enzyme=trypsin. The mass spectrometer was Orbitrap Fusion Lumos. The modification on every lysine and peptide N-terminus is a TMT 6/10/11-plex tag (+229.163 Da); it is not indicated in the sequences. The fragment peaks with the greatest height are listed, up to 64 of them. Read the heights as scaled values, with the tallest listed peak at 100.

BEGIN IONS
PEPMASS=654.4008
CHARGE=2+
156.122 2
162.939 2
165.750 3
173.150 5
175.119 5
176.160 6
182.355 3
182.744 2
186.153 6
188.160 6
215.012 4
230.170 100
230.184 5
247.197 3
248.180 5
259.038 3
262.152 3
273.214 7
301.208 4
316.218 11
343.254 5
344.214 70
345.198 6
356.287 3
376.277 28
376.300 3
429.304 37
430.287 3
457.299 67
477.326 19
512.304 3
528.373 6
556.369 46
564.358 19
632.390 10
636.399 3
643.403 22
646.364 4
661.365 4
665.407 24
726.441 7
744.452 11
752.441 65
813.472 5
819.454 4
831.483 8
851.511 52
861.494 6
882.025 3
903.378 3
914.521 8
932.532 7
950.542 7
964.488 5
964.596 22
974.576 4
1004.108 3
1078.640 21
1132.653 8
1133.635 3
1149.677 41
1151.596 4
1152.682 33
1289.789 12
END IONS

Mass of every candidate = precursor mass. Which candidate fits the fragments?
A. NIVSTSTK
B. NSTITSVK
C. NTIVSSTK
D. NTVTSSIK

Answer: A
Match counts for b and y ions: 14 for A, 4 for B, 8 for C and 5 for D.

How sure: very high
What each peak is: 230.170: cleaved tag | 344.214: b1 | 457.299: b2 | 752.441: y5 | 851.511: y6 | 556.369: b3 | 429.304: a2 | 376.277: y1 | 665.407: y4 | 643.403: b4 | 964.596: y7 | 564.358: y3 | 477.326: y2 | 316.218: a1 | 744.452: b5 | 831.483: b6 | 914.521: b7-H2O | 932.532: b7 | 726.441: b5-H2O | 528.373: a3 | 813.472: b6-H2O